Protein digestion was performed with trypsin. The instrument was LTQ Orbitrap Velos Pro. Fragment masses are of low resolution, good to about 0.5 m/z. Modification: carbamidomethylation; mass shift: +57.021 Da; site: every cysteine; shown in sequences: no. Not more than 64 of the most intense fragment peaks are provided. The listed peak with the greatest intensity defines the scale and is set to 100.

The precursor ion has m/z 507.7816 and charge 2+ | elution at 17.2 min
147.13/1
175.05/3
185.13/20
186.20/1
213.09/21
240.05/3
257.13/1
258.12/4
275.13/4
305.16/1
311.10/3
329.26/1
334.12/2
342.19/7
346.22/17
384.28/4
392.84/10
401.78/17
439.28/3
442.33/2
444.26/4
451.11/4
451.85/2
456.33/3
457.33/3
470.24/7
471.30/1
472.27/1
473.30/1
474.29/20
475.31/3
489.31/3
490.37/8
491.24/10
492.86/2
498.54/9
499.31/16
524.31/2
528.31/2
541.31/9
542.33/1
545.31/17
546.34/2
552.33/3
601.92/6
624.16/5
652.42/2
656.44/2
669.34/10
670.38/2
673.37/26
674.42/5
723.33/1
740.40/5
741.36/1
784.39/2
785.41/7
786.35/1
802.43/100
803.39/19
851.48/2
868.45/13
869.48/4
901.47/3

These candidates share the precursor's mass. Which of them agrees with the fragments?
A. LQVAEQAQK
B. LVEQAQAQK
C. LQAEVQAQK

Option B. b and y ions matched in the spectrum: 11 for A, 17 for B and 11 for C.

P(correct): 99%
Ions assigned: y7 = 802.43 | y6 = 673.37 | b2 = 213.09 | y4 = 474.29 | a2 = 185.13 | y7 M+1 = 803.39 | y5 = 545.31 | y3 = 346.22 | y7²⁺ = 401.78 | b8 = 868.45 | b6 = 669.34 | y7-H2O²⁺ = 392.84 | prec-H2O²⁺ = 498.54 | b5 = 541.31 | y7-NH3 = 785.41 | b3 = 342.19 | b4 = 470.24 | b7 = 740.40 | y6 M+1 = 674.42 | b8 M+1 = 869.48 | y2-NH3 = 258.12 | y2 = 275.13 | y8 = 901.47 | y4-NH3 = 457.33 | y4 M+1 = 475.31 | y4-H2O = 456.33 | y5 M+1 = 546.34 | y7-H2O = 784.39 | y6-NH3 = 656.44 | b6 M+1 = 670.38 | b5 M+1 = 542.33 | b4 M+1 = 471.30 | b7 M+1 = 741.36 | y1 = 147.13 | y7-NH3 M+1 = 786.35